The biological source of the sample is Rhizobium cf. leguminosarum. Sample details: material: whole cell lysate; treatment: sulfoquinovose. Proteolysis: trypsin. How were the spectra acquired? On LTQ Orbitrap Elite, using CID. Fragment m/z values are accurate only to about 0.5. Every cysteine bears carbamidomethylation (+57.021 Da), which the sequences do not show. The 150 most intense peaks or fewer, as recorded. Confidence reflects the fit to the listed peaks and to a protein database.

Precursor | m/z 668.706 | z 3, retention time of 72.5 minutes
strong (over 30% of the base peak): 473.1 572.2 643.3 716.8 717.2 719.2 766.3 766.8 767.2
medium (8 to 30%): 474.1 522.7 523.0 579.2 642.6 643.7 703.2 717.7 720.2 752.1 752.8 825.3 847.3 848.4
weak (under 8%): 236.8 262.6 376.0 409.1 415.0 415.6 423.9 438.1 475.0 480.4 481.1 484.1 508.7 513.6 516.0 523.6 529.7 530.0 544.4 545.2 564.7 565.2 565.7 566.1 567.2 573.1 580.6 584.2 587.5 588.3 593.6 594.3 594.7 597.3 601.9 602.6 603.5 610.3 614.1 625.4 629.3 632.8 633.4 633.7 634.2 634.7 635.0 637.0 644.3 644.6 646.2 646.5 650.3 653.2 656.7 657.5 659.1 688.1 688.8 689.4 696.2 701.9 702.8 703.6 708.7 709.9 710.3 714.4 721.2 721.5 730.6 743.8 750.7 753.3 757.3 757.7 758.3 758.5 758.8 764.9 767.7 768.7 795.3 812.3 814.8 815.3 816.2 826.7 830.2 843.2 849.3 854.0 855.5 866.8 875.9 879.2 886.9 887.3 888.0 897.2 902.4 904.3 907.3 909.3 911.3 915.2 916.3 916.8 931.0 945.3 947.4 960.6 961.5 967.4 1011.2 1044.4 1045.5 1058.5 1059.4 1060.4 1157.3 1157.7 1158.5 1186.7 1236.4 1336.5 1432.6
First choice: ILHEAGVPVGALQFVPGSGR, very strong
Elemental formula: C91H146N26O25
Backbone bonds with an ion: 8 of 19
Measured neutral mass: 2003.096 Da
Peak labels: 376.0 y4, 473.1 y5, 474.1 y5 iso1, 522.7 b11^2+, 572.2 y6, 573.1 y6 iso1, 579.2 b12^2+, 642.6 y13^2+, 643.7 b13^2+, 716.8 b14^2+, 719.2 y7, 766.3 b15^2+, 847.3 y8, 848.4 y8 iso1, 916.3 b9, 1044.4 b11, 1045.5 b11 iso1, 1432.6 b14